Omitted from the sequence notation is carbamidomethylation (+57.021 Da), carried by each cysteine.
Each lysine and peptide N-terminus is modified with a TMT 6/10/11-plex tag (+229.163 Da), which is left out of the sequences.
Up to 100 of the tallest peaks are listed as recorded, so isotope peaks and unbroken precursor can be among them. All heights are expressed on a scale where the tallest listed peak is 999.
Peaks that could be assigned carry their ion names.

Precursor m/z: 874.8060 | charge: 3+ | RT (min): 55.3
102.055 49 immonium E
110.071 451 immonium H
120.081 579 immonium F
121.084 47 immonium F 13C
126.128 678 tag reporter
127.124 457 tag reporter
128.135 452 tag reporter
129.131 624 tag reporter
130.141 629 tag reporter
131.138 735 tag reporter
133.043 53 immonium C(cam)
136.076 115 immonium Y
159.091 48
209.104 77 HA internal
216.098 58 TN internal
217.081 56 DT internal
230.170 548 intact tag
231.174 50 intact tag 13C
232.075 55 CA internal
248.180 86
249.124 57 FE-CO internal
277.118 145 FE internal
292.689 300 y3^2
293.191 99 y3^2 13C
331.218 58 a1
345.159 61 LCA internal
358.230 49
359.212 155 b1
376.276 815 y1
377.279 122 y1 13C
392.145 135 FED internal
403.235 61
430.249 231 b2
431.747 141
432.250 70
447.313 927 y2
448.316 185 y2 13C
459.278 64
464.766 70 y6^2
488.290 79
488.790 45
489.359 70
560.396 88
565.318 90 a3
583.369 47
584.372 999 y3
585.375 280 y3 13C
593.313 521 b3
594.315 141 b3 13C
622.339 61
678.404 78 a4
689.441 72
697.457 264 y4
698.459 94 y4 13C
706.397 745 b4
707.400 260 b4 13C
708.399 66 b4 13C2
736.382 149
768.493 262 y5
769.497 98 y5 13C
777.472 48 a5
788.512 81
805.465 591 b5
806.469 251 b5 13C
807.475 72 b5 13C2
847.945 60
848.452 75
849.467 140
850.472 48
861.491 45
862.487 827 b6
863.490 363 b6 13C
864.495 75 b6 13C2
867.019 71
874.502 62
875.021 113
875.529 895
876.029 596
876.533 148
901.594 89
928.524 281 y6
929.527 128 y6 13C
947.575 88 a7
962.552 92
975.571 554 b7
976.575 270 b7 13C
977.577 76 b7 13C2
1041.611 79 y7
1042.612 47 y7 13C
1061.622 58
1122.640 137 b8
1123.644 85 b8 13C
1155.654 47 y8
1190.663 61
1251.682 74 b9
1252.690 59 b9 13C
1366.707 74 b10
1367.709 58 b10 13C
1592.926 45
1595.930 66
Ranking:
1. EAYLVGLFEDTNLCAIHAK (near certain, 99%)
Mods: only the fixed ones | Theoretical neutral mass: 2621.3929 Da | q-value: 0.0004

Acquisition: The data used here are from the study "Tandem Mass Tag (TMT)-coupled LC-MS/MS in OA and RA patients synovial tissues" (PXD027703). Sample organism: Homo sapiens. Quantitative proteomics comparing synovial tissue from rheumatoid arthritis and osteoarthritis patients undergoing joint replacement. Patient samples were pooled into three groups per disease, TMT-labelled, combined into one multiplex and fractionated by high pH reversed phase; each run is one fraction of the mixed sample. Synovial tissue lysed in SDT buffer (SDS, Tris, DTT), trypsin digestion, TMT labelling, high pH reversed-phase fractionation into fractions, LC-MS/MS on Q Exactive. Conditions of this sample: run type: fraction series; material: synovial tissue; mixed groups: rheumatoid arthritis pools and osteoarthritis pools; extract: high pH reversed-phase peptide fraction. Proteolytic enzyme: trypsin. Mass spectrometer Q Exactive, fragmentation HCD.